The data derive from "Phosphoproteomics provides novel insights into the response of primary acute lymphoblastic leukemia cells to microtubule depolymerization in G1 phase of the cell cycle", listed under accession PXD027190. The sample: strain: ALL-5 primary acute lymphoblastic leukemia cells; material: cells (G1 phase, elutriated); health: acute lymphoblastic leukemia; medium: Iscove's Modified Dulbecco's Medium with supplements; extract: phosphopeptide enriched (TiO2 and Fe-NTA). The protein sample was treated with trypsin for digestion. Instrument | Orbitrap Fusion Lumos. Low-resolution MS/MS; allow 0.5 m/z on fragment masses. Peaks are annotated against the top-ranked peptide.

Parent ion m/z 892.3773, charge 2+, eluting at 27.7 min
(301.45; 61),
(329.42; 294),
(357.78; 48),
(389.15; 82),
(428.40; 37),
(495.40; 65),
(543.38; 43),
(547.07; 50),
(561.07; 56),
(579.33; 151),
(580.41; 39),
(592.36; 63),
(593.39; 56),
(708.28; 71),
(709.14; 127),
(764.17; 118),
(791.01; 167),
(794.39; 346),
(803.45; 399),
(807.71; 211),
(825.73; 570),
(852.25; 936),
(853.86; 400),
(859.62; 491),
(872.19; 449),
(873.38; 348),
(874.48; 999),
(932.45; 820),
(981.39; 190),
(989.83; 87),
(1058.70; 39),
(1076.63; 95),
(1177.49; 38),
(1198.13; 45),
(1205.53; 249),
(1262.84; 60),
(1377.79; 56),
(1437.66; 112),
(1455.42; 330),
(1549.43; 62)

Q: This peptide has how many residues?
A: Peptide length = 15 residues.

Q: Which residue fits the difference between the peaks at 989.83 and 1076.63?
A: The two peaks differ by 86.80; this matches serine (S), residue mass 87.03.

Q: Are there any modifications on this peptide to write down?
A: Yes. Reportable: a TMT 6/10/11-plex tag on the N-terminus and phosphorylation on S3.

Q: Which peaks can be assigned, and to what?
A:
* 301.45 = a_1
* 329.42 = b_1
* 389.15 = y_4-18
* 495.40 = b_3-98
* 561.07 = y_6-18
* 579.33 = y_6
* 580.41 = y_6+i
* 592.36 = b_4-98
* 708.28 = y_7
* 803.45 = b_5
* 852.25 = y_9
* 932.45 = b_6
* 981.39 = y_10
* 989.83 = b_7
* 1058.70 = b_8-18
* 1076.63 = b_8
* 1177.49 = a_9
* 1205.53 = b_9
* 1262.84 = b_10
* 1377.79 = b_11
* 1437.66 = y_14-18
* 1455.42 = y_14

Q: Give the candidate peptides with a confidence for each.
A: [TMT6plex]-VPS[Phospho]PLEGSEGDGDTD [99%]

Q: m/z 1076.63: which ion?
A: m/z 1076.63 corresponds to b_8, i.e. the first 8 residues (VPSPLEGS), charge 1+.

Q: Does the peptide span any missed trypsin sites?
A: None.

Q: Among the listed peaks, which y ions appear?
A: y6, y7, y9, y10 and y14.

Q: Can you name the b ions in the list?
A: b1, b5, b6, b7, b8, b9, b10 and b11.